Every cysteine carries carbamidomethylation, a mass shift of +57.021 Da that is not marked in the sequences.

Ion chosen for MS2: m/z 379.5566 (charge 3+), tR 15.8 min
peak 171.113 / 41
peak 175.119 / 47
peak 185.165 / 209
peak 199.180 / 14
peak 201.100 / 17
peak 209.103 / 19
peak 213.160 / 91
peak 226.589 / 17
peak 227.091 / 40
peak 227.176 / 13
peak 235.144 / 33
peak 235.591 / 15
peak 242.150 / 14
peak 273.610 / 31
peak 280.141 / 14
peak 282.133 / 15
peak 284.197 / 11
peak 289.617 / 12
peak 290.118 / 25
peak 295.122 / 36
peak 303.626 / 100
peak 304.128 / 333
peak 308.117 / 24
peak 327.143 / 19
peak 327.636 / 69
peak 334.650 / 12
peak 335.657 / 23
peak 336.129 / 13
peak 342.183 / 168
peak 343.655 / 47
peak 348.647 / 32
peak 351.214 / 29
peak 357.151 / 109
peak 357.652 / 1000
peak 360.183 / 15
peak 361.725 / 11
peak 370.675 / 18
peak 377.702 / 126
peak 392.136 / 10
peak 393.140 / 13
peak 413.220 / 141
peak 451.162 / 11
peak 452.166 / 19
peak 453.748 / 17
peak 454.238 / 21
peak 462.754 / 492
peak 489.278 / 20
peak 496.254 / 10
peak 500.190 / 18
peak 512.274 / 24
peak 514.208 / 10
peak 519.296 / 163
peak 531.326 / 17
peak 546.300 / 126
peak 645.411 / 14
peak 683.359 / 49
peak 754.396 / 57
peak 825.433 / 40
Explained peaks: 175.119 y_1 +R, 489.278 y_4 +NSL, 546.300 y_5 +G, 683.359 y_6 +H, 342.183 y_6^2, 754.396 y_7 +A, 377.702 y_7^2, 825.433 y_8 +A, 413.220 y_8^2, 462.754 y_9^2 +V, 519.296 y_10^2 +L, 213.160 b_2 +VL, 453.748 y_9-H2O^2, 454.238 y_9-NH3^2, 185.165 a_2, 171.113 internal VA, 209.103 internal AH, 242.150 internal VAA, 280.141 internal AAH, 284.197 internal LVA
ID: VLVAAHGNSLR
Match probability: 0.99
Alternative assignments: nothing close
PTMs: none | Formula: C49H85N17O14 | Monoisotopic mass: 1135.6462 Da | Mass error: +1.6 ppm | Matched intensity: 45% | Backbone bonds with an ion: 8 of 10 | Protein: Phosphoglycerate mutase (PGMII, S8GJT7) | Species: Toxoplasma gondii | Order taken from the database: N8-L10

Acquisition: The sample analysed here came from Toxoplasma gondii ME49. Proximity-labelling proteomics in Toxoplasma gondii to map protein neighbourhoods of the inner conoid. CF5-TurboID samples were compared with cytosolic TurboID controls, and N- and C-terminal ICAT TurboID fusions were compared with matching controls, with two to three biological replicates each. Biotinylated proteins enriched on streptavidin magnetic beads, separated by SDS-PAGE, in-gel reduced, alkylated and trypsin-digested; peptides analysed by LC-MS/MS on Orbitrap Astral and Orbitrap Eclipse. Recorded for this sample: extract: streptavidin enrichment of biotinylated proteins, in-gel tryptic digest. Protease for the digest: trypsin.